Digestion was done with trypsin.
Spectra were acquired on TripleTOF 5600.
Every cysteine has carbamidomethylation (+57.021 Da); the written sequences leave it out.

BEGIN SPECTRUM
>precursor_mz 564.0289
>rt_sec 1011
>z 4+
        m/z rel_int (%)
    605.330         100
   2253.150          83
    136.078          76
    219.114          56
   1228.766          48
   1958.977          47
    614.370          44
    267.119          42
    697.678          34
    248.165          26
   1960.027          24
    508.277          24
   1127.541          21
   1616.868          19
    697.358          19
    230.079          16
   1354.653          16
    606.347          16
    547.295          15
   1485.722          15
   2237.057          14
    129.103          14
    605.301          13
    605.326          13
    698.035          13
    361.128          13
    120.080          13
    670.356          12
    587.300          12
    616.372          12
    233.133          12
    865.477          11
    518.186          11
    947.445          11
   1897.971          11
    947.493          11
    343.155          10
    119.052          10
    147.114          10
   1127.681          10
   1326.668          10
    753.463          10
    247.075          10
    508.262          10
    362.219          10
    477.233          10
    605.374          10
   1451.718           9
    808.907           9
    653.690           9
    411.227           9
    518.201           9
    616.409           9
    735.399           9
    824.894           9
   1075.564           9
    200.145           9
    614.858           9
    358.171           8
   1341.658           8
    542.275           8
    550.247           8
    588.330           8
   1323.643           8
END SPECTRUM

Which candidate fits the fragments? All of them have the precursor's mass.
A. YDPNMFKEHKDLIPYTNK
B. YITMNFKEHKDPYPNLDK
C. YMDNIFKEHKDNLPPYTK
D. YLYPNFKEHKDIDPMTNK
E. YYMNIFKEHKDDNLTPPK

Candidate C: YMDNIFKEHKDNLPPYTK.

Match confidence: 99%
Fragment ions:
120.080	F immonium
129.103	y1-H2O
136.078	Y immonium
147.114	y1
248.165	y2
267.119	a2
411.227	y3
508.277	y4
542.275	internal-FKEH
605.330	y5
697.358	y17(3+)
735.399	y12(2+)
824.894	b13(2+)
865.477	y14(2+)
947.493	y8
1075.564	y9
1323.643	y11-H2O
1341.658	y11
1616.868	y13
1958.977	y16